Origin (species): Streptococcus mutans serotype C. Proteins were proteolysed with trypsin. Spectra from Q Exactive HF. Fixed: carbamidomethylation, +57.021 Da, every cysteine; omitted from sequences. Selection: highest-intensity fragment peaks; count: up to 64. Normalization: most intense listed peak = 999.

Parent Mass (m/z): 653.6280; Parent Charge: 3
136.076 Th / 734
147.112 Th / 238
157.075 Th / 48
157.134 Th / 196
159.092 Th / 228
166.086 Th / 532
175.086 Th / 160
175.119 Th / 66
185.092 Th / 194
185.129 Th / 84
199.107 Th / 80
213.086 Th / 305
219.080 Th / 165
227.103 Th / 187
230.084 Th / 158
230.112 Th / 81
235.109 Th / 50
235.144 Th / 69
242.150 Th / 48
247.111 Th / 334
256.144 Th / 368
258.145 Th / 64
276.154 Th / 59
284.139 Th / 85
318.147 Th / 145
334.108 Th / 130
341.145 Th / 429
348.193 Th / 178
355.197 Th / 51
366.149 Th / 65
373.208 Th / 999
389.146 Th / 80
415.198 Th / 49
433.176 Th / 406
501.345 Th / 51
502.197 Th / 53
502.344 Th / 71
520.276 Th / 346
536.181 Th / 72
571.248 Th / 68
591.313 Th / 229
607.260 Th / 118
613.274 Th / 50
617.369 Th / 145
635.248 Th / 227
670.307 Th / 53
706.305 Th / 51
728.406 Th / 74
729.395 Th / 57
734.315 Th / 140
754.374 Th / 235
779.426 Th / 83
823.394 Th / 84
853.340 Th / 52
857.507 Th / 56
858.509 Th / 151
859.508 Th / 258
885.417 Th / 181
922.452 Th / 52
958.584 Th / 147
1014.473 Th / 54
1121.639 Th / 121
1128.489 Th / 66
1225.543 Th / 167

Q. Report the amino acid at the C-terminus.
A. K, that is, lysine.

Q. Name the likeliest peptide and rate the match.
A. VM(ox)ADW(ox)VPDQMYAFPEK [very high]

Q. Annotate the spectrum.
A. 136.076 is Imm-Y | 147.112 is y1 | 159.092 is Imm-W | 185.092 is PD-CO internal | 199.107 is PE-CO internal | 213.086 is PD internal | 219.080 is M(ox)A internal | 227.103 is PE internal | 235.109 is YA internal | 247.111 is b2 | 258.145 is y2-H2O | 276.154 is y2 | 318.147 is b3 | 334.108 is M(ox)AD internal | 341.145 is PDQ internal | 355.197 is y3-H2O | 366.149 is MYA internal | 373.208 is y3 | 389.146 is ADW(ox) internal | 433.176 is b4 | 520.276 is y4 | 536.181 is M(ox)ADW(ox) internal | 571.248 is b5-CH4SO | 591.313 is y5 | 613.274 is y10++ | 635.248 is b5 | 734.315 is b6 | 754.374 is y6 | 885.417 is y7 | 1128.489 is y9 | 1225.543 is y10

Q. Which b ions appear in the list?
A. b2, b3, b4, b5 and b6.